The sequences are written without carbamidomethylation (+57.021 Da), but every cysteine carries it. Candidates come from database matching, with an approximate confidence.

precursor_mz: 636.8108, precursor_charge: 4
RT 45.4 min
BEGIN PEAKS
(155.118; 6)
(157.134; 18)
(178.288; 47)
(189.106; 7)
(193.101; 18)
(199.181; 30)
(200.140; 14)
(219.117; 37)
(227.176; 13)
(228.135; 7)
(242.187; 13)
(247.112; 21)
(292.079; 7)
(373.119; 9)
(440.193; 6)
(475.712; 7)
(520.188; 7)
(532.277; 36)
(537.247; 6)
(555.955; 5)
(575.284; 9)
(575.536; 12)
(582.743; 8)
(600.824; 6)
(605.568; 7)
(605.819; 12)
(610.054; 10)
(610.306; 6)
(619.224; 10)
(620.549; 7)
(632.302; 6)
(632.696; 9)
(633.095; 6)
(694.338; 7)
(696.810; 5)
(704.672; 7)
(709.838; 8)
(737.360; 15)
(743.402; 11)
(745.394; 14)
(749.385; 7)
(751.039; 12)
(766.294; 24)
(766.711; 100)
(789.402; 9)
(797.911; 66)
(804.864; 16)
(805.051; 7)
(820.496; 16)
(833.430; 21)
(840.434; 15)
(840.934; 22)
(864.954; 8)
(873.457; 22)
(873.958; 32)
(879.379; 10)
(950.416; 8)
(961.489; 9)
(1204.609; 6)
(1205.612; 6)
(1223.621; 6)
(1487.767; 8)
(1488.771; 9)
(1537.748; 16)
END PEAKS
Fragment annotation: y8 (961.489); y13²⁺ (749.385); y14²⁺ (797.911); y14³⁺ (532.277); y15²⁺ (833.430); y15³⁺ (555.955); y20³⁺ (766.711); y20⁴⁺ (575.284); b2 (247.112); b5 (619.224); b6 (766.294); b7 (879.379); b8 (950.416); y14-NH3²⁺ (789.402); a2 (219.117); int PCD (373.119); int PCDF (520.188); y20⁴⁺ M+1 (575.536)
Candidate: M(ox)VPCDFIAPAITHNPLSDHHQK 90%
Modified residues: oxidation on M1 | Elemental formula: C111H170N32O33S2 | Monoisotopic mass: 2543.2049 Da | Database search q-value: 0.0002 | Stretches of unproven order: M1-V2, P3-D5, A10-N14, P15-K22

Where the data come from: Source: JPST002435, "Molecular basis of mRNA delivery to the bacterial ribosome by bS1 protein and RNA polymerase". The origin of the sample is Escherichia coli. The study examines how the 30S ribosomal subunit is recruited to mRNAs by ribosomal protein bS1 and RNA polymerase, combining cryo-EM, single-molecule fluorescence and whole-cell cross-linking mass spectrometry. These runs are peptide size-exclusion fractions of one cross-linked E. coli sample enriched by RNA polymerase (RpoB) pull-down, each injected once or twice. Peptides were produced with trypsin as the protease. MS instrument: Orbitrap Fusion Lumos | fragmentation: HCD.